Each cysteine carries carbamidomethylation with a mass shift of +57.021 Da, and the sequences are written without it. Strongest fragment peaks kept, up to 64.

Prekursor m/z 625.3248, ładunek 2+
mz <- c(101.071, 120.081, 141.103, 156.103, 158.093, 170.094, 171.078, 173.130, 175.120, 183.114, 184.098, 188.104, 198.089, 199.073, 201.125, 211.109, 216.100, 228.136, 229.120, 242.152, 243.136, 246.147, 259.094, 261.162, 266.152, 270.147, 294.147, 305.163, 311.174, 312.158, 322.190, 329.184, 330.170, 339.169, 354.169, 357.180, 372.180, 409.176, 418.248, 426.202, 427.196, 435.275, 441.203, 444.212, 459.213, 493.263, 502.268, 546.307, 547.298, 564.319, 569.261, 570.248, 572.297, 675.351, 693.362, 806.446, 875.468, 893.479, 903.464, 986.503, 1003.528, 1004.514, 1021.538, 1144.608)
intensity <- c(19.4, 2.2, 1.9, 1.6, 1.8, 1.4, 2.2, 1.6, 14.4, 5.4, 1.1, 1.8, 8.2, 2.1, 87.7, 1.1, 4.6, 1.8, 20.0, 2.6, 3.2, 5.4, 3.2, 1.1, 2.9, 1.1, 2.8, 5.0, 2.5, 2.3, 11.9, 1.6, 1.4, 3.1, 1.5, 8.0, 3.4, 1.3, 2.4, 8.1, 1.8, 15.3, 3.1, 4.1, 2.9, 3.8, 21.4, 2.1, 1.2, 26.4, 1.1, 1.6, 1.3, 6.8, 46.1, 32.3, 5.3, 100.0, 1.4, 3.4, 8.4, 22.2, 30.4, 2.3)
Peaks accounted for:
  175.120 y(1) +R
  322.190 y(2) +F
  435.275 y(3) +L
  564.319 y(4) +E
  693.362 y(5) +E
  806.446 y(6) +L
  893.479 y(7) +S
  1021.538 y(8) +Q
  229.120 b(2) +DL
  357.180 b(3) +Q
  444.212 b(4) +S
  158.093 y(1)-NH3
  305.163 y(2)-NH3
  418.248 y(3)-NH3
  546.307 y(4)-H2O
  675.351 y(5)-H2O
  875.468 y(7)-H2O
  1003.528 y(8)-H2O
  1004.514 y(8)-NH3
  502.268 y(8)-H2O++
  211.109 b(2)-H2O
  339.169 b(3)-H2O
  426.202 b(4)-H2O
  201.125 a(2)
  329.184 a(3)
  188.104 int QS-CO
  198.089 int QS-H2O
  216.100 int QS
  242.152 int LQ
  243.136 int LE
  259.094 int EE
  261.162 int LF
  312.158 int SLE-H2O
  330.170 int SLE
  354.169 int LEE-H2O
  372.180 int LEE
  459.213 int SLEE
  101.071 immonium Q
  120.081 immonium F
Plausible peptides: {"DLQSLEELFR": "secure, 99%"}
Mods: none | Formula: C55H88N14O19 | Calculated mass: 1248.6350 Da | Precursor mass error: +0.0 ppm | Matched intensity: 91% | Taxon: Zalophus californianus | Stretches of unproven order: D1-L2

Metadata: The sample under study is from Zalophus californianus. The sample: material: plasma, undepleted. Digested with trypsin. Instrument for these spectra: Orbitrap Fusion Lumos.